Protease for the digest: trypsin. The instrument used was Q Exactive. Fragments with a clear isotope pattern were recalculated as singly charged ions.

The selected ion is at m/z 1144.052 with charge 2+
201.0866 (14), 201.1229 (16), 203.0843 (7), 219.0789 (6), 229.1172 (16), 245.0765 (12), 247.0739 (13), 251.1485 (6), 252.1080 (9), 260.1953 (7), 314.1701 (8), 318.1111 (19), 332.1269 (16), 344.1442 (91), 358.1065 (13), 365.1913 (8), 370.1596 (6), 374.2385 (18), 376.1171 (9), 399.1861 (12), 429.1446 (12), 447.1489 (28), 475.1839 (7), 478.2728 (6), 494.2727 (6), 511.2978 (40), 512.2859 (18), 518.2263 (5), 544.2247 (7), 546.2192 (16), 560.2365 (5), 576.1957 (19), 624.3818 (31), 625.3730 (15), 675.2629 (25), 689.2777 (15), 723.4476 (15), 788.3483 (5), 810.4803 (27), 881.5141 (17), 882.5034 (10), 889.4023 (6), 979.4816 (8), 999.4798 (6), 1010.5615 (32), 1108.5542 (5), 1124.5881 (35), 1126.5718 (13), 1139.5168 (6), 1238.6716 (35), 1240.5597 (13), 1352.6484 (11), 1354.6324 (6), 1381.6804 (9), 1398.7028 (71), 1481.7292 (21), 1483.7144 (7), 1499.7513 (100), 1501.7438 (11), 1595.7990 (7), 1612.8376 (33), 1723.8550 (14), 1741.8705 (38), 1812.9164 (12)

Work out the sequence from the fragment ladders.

Since the precursor at m/z 1144.052 has charge 2+, its neutral mass is 2286.089 Da.

y series | from C-terminus | start H2O + H+ (19.018):
y2 260.1953: +241.1775 = a gap that fits K + L/I (order open)
y3 374.2385: +114.0432 = N
y4 511.2978: +137.0593 = H
y5 624.3818: +113.0840 = L/I
y6 723.4476: +99.0658 = V
y7 810.4803: +87.0327 = S
y8 881.5141: +71.0338 = A
y9 1010.5615: +129.0474 = E
y11 1238.6716: +228.1101 = a gap that fits D + L/I, or E + V, or M + P (order open)
y12 1398.7028: +160.0312 = C(+57.02)
y13 1499.7513: +101.0485 = T
y14 1612.8376: +113.0863 = L/I
y15 1741.8705: +129.0329 = E
y16 1812.9164: +71.0459 = A
Remainder from the last y ion to MH+: 474.18 = a gap, left open

Reading the b ions from the N-terminus, with a proton (1.007) as the start:
b2 229.1172: +228.1099 = a gap that fits D + L/I, or E + V, or M + P (order open)
b3 344.1442: +115.0270 = D
b4 475.1839: +131.0397 = M
b5 546.2192: +71.0353 = A
b6 675.2629: +129.0437 = E
b7 788.3483: +113.0854 = L/I
b8 889.4023: +101.0540 = T

These steps get as far as [228.1099 Da]DMAELTC[Carbamidomethyl][228.1101 Da]EASVLHN[241.1775 Da], leaving the gaps open. L is written for L/I.

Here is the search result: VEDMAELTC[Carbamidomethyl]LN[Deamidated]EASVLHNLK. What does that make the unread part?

228.1099 = VE (calculated 228.111)
228.1101 = LN[Deamidated] (calculated 228.111)
241.1775 = LK (calculated 241.179)
Total: 2286.087 Da calculated, 2286.089 Da from the precursor.

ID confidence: 0.90
Fragment matches:
201.0866: internal AE
201.1229: a2
203.0843: internal MA
219.0789: internal DM-CO
229.1172: b2
245.0765: internal ED
247.0739: internal DM
251.1485: internal LH
252.1080: internal HN
260.1953: y2
314.1701: internal AEL
318.1111: internal DMA
332.1269: internal MAE
344.1442: b3
358.1065: internal EDM-H2O
365.1913: internal LHN
374.2385: y3
376.1171: internal EDM
475.1839: b4
478.2728: internal LHNL
494.2727: y4-NH3
511.2978: y4
518.2263: a5
546.2192: b5
624.3818: y5
675.2629: b6
723.4476: y6
788.3483: b7
810.4803: y7
881.5141: y8
889.4023: b8
1010.5615: y9
1108.5542: y10-NH3
1238.6716: y11
1381.6804: y12-NH3
1398.7028: y12
1481.7292: y13-H2O
1499.7513: y13
1595.7990: y14-NH3
1612.8376: y14
1723.8550: y15-H2O
1741.8705: y15
1812.9164: y16